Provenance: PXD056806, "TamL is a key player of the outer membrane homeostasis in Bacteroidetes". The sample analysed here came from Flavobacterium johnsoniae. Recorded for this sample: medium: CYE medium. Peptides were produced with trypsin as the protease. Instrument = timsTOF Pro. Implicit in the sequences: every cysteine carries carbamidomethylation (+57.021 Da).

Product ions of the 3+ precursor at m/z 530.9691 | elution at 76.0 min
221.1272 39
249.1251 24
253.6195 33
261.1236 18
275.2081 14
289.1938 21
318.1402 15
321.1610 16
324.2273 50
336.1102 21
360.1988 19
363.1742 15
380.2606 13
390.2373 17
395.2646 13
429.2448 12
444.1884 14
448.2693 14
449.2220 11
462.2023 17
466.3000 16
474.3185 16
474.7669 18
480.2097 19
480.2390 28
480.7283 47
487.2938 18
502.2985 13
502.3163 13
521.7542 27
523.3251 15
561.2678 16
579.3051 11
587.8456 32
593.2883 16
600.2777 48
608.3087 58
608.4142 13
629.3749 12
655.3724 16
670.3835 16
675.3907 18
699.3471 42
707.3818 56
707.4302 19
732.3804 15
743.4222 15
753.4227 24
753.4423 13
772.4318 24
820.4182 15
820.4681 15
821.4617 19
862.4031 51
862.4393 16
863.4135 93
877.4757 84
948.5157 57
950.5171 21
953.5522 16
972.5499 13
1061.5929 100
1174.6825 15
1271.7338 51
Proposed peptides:
* TFAPIIAGIVSMDKK 0.99
Mass error: +0.2 ppm
Bonds covered: 11 of 14
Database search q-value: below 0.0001
Observed mass: 1589.885 Da
Peak assignments: y(2) +KK at 275.2081, y(3) +D at 390.2373, y(5) +SM at 608.3087, y(6) +V at 707.3818, y(7) +I at 820.4681, y(8) +G at 877.4757, y(9) +A at 948.5157, y(9)++ at 474.7669, y(10) +I at 1061.5929, y(11) +I at 1174.6825, y(11)++ at 587.8456, y(12) +P at 1271.7338, b(2) +TF at 249.1251, b(8)-H2O at 753.4227, a(2) at 221.1272, internal PII at 324.2273, internal APII at 395.2646, internal SMDK at 462.2023